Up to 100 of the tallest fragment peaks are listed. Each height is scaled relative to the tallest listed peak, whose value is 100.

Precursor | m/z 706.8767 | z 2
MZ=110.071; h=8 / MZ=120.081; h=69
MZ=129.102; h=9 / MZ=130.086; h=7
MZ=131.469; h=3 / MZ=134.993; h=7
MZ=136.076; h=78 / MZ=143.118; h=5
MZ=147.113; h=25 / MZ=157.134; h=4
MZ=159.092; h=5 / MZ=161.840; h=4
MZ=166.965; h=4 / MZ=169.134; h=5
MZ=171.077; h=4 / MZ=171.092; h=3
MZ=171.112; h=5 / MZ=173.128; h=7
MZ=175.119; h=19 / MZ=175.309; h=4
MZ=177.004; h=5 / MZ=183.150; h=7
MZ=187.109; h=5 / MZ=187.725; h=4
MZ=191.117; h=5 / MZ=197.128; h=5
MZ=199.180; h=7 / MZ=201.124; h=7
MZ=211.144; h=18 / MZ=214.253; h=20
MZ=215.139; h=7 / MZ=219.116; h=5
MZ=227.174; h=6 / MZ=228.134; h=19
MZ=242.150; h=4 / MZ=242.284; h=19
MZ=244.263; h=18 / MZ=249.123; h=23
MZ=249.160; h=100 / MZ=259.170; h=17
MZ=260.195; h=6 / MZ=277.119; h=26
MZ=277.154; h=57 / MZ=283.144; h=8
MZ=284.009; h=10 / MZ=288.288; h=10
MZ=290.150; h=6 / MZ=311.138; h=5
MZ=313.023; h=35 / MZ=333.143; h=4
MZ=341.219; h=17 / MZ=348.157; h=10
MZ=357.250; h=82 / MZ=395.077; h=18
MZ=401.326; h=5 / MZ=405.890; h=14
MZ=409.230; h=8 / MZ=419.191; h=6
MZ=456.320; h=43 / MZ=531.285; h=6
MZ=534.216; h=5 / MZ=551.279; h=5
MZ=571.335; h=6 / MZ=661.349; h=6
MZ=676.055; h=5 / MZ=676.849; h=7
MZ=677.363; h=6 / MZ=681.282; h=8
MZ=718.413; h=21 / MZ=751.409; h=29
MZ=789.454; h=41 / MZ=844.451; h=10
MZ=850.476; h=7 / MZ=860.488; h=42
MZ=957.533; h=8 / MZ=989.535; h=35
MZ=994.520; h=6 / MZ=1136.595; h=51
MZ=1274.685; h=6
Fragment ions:
y1: 147.113
y2: 260.195
y3: 357.250
y4: 456.320
y5: 571.335
y6: 718.413
y7: 789.454
y8: 860.488
y9: 989.535
y10: 1136.595
b2: 277.154
y1-H2O: 129.102
y1-NH3: 130.086
a2: 249.160
internal VP-CO: 169.134
internal PL-CO: 183.150
internal VP: 197.128
internal PL: 211.144
internal FE-CO: 249.123
internal FE: 277.119
internal YF-CO: 283.144
internal AAF: 290.150
internal YF: 311.138
internal FEA: 348.157
internal FEAA: 419.191
imm. F: 120.081
imm. Y: 136.076
Hits:
* LYFEAAFDVPLK, probability 0.99
Molecular formula: C70H101N13O18 | Share of listed intensity explained: 63% | Backbone bonds with an ion: 10 of 11 | Source protein: Biotinidase (BTD, P43251) | Position in protein: 215-226 | Taxon: Homo sapiens | Measured neutral mass: 1411.739 Da | Residues the ladder does not order: L1-Y2

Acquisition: The analysed material came from Homo sapiens. Peptide fragmentation: HCD.